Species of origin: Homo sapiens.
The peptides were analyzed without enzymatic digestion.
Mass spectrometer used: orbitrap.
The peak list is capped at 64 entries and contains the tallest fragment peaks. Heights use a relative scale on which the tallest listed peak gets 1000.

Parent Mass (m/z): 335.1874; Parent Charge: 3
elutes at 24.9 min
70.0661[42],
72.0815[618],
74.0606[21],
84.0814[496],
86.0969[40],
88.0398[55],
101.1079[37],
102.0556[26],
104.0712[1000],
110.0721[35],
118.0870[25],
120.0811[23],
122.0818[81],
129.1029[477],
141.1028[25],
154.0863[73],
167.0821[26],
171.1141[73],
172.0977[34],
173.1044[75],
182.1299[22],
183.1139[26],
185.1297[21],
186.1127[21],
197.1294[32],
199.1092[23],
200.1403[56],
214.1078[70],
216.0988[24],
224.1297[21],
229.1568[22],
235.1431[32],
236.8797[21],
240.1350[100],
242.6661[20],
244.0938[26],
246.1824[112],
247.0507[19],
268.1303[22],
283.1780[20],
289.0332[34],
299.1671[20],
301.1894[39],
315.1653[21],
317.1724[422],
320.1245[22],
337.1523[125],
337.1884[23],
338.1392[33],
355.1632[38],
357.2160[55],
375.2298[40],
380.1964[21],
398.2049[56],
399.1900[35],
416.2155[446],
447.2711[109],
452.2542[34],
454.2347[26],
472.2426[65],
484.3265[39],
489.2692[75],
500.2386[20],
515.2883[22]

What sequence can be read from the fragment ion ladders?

Precursor m/z = 335.1874, charge = 3+, neutral mass = 1002.540 Da.

The y series goes from the C-terminus, and its starting value is water plus a proton (19.018):
y1 118.0870: +99.0692 = V
y2 246.1824: +128.0954 = K
y3 375.2298: +129.0474 = E
y4 489.2692: +114.0394 = N
Intact peptide (MH+) less the final y ion: 514.28 = a stretch that the mass alone does not identify

In the b series, reading runs from the N-terminus and begins at a proton (1.007):
b2 200.1403: +199.1330 = a gap (could be A + K, in either order)
b3 301.1894: +101.0491 = T
b4 416.2155: +115.0261 = D
b5 515.2883: +99.0728 = V

The steps fix (199.1330 Da)TDVNEKV, where a mass stands for residues that they leave open.

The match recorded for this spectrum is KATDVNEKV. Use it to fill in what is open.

199.1330 = KA (calculated 199.132)
Peptide mass: 1002.535 Da (calculated).

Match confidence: 99%
Assignments: 118.0870 (y1 +V) | 246.1824 (y2 +K) | 375.2298 (y3 +E) | 489.2692 (y4 +N) | 200.1403 (b2 +KA) | 301.1894 (b3 +T) | 416.2155 (b4 +D) | 515.2883 (b5 +V) | 315.1653 (b6^2+ +N) | 229.1568 (y2-NH3) | 357.2160 (y3-H2O) | 472.2426 (y4-NH3) | 182.1299 (b2-H2O) | 183.1139 (b2-NH3) | 283.1780 (b3-H2O) | 398.2049 (b4-H2O) | 399.1900 (b4-NH3) | 101.1079 (a1) | 72.0815 (imm V) | 74.0606 (imm T) | 84.0814 (imm K-NH3) | 88.0398 (imm D) | 102.0556 (imm E)